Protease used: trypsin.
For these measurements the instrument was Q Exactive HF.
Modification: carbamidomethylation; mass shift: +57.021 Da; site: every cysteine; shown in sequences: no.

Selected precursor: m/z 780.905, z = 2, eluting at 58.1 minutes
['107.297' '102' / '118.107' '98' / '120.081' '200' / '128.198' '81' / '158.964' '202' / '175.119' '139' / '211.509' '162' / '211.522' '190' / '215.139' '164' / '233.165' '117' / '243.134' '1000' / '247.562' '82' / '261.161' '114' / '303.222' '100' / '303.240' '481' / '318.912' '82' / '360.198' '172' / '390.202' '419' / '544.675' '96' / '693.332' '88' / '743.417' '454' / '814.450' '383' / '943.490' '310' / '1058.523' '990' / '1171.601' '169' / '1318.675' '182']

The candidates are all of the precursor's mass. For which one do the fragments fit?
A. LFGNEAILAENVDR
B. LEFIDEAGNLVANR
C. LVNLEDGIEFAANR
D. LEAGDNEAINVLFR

Candidate B. The b and y ions that match come to 2 for A, 10 for B, 2 for C and 3 for D.

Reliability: confident, 99%
Fragment matches: Imm-F at 120.081 | y1 at 175.119 | a2 at 215.139 | internal-FI-CO at 233.165 | b2 at 243.134 | internal-FI at 261.161 | y3 at 360.198 | b3 at 390.202 | y7 at 743.417 | y8 at 814.450 | y9 at 943.490 | y10 at 1058.523 | y11 at 1171.601 | y12 at 1318.675